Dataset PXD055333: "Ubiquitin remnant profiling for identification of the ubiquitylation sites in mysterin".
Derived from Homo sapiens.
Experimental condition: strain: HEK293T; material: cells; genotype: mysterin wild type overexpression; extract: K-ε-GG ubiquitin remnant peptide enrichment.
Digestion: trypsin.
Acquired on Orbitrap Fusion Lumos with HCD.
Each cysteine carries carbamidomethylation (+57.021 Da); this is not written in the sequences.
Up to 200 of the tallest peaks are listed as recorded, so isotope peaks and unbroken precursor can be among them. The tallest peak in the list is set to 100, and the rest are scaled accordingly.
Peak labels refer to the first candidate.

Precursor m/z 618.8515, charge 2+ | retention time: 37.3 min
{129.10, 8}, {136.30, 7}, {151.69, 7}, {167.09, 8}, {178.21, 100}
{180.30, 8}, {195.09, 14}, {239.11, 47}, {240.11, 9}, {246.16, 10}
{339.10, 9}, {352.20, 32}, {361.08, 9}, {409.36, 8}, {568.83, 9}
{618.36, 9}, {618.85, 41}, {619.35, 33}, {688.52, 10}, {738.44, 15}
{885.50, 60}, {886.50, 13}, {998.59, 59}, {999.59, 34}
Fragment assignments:
246.16 y2
738.44 y5
885.50 y6
998.59 y7
239.11 b2
352.20 b3
618.85 precursor^2
240.11 b2 iso1
619.35 precursor^2 iso1
999.59 y7 iso1
Interpretation: THIFK[GG]IHAR
Conf.: confident
PTMs: a diglycine remnant of ubiquitin on K5
Theoretical neutral mass: 1235.6887 Da
Bonds covered: 4 of 8
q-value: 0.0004
Source protein: 26S proteasome regulatory subunit 7 (PSMC2, P35998)
Protein positions: 352-360
Species: Homo sapiens